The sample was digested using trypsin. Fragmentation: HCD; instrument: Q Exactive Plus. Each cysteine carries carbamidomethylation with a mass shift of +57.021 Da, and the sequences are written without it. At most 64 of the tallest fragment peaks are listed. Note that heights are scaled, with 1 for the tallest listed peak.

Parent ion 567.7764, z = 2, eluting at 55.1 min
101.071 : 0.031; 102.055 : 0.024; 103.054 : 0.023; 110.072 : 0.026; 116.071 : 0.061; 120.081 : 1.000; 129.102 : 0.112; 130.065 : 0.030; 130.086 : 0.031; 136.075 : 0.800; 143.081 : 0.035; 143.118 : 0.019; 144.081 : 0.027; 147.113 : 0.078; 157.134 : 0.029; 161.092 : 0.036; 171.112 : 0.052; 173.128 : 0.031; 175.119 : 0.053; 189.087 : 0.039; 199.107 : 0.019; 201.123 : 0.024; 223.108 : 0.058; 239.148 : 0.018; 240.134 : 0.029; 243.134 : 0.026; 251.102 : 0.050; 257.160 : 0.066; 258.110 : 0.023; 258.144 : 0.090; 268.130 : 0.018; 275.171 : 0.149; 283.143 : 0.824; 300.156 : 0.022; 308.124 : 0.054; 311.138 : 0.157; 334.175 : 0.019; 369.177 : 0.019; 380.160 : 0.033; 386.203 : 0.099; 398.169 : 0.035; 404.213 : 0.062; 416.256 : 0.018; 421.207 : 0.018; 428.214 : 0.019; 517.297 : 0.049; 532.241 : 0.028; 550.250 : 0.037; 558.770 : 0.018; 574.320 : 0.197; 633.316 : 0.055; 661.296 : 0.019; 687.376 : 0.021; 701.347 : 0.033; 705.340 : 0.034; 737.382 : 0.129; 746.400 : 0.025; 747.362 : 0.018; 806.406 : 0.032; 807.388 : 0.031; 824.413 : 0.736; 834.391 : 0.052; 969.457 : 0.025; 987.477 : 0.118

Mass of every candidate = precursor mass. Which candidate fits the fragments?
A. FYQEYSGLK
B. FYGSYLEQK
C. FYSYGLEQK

Pick C, FYSYGLEQK. Matched fragment ions of the b and y series: 4 for A, 7 for B and 10 for C.

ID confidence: almost certain, 99%
Peak annotations: immonium Q (101.07), immonium E (102.06), immonium F (120.08), y1-H2O (129.10), y1-NH3 (130.09), immonium Y (136.08), int(GL-CO) (143.12), y1 (147.11), int(GL) (171.11), int(YS-CO) (223.11), int(LE) (243.13), int(YS) (251.10), y2-H2O (257.16), int(EQ) (258.11), y2-NH3 (258.14), y2 (275.17), a2 (283.14), int(GLE) (300.16), int(SYG) (308.12), b2 (311.14), int(YGL) (334.18), b3-H2O (380.16), y3-H2O (386.20), b3 (398.17), y3 (404.21), int(SYGL) (421.21), int(GLEQ) (428.21), y4 (517.30), p-H2O++ (558.77), y5 (574.32), y6 (737.38), y7-H2O (806.41), y7-NH3 (807.39), y7 (824.41), y8-H2O (969.46), y8 (987.48)